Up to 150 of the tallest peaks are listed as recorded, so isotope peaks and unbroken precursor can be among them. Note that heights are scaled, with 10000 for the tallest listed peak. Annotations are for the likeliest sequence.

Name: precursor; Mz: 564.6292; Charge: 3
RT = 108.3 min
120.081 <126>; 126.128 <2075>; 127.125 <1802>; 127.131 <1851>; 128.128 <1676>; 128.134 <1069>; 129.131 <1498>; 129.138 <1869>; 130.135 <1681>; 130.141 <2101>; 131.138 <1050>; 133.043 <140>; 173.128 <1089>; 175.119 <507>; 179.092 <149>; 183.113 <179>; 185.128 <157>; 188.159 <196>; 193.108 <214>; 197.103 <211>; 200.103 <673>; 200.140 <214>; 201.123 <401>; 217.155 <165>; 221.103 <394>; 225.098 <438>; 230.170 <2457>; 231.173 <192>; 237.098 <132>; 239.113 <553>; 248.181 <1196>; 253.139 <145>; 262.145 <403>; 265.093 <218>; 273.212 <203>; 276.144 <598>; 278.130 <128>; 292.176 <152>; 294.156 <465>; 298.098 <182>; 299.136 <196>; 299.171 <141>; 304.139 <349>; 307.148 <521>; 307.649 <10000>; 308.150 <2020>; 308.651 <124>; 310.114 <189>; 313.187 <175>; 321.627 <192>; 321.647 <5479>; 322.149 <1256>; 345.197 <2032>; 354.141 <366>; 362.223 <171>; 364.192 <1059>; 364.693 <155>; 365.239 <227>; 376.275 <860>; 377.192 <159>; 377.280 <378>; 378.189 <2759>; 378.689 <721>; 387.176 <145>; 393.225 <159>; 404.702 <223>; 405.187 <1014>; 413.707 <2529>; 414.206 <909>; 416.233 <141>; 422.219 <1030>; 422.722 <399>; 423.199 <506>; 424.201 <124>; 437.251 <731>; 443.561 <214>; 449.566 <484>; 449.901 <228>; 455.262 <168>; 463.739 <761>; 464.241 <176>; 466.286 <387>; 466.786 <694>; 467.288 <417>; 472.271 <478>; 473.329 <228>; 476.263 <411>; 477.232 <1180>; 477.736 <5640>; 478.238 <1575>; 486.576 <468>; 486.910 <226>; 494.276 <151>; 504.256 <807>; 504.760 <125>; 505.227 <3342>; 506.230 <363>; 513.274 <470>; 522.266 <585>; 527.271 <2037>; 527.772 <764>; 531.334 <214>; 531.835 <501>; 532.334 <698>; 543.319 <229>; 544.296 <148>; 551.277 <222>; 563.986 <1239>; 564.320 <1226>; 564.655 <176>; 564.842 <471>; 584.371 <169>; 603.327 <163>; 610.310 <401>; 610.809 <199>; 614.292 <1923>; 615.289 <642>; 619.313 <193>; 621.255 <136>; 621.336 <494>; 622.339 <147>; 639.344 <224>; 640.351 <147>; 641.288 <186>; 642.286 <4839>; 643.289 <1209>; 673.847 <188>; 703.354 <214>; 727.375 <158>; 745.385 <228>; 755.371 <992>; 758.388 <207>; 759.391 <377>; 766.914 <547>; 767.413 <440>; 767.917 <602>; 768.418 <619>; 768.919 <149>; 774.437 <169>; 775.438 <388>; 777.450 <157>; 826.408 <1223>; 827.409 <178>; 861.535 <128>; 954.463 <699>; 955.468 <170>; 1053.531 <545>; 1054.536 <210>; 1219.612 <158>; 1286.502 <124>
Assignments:
- 217.155: y2
- 455.262: y4
- 639.344: y6
- 449.901: y12(3+)
- 345.197: b1
- 505.227: b2
- 642.286: b3
- 321.647: b3(2+)
- 755.371: b4
- 378.189: b4(2+)
- 826.408: b5
- 413.707: b5(2+)
- 954.463: b6
- 477.736: b6(2+)
- 1053.531: b7
- 527.271: b7(2+)
- 619.313: b9(2+)
- 437.251: y4-H2O
- 621.336: y6-H2O
- 404.702: b5-H2O(2+)
- 1219.612: b9-H2O
- 610.310: b9-H2O(2+)
- 477.232: a2
- 614.292: a3
- 727.375: a4
- 173.128: int. TV-CO
- 183.113: int. TV-H2O
- 185.128: int. LA
- 197.103: int. SH-CO
- 200.103: int. AQ
- 201.123: int. TV
- 221.103: int. HT-H2O
- 225.098: int. SH
- 239.113: int. HT
- 298.098: int. C[Carbamidomethyl]H
- 299.171: int. AQV
- 304.139: int. PSH-H2O
- 313.187: int. LAQ
- 322.149: int. PSH
- 423.199: int. PSHT
- 522.266: int. PSHTV
- 133.043: immonium C(cam)
- 230.170: cleaved tag
- 126.128: reporter
- 127.125: reporter
- 127.131: reporter
- 128.128: reporter
- 128.134: reporter
- 129.131: reporter
- 129.138: reporter
- 130.135: reporter
- 130.141: reporter
- 131.138: reporter
- 231.173: cleaved tag 13C
- 378.689: b4(2+) 13C
- 414.206: b5(2+) 13C
- 424.201: int. PSHT 13C
- 478.238: b6(2+) 13C
- 506.230: b2 13C
- 527.772: b7(2+) 13C
- 610.809: b9-H2O(2+) 13C
- 622.339: y6-H2O 13C
- 640.351: y6 13C
- 643.289: b3 13C
- 827.409: b5 13C
- 955.468: b6 13C
- 1054.536: b7 13C
Rank 1: [TMT6plex]-DC[Carbamidomethyl]HLAQVPSHTVV
Estimated confidence: 0.99
Next best: n/a
Mods: a TMT 6/10/11-plex tag on the N-terminus and carbamidomethylation on C2 | Monoisotopic mass: 1690.8664 Da | Mass error: -0.4 ppm | Bond coverage: 9 of 12 | Organism: Homo sapiens | Residues whose order the peaks leave open: P8-S9, H10-T11

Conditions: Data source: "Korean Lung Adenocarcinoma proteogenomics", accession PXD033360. The specimen is from Homo sapiens. Sample details: material: lung tissue; clinical group: never-smoker lung adenocarcinoma without EGFR or ALK alteration; extract: tryptic peptides, high-pH reversed-phase fraction, global proteome; fraction: 1. The enzyme used for digestion was trypsin. Instrument used: Q Exactive. Fragmentation used: HCD.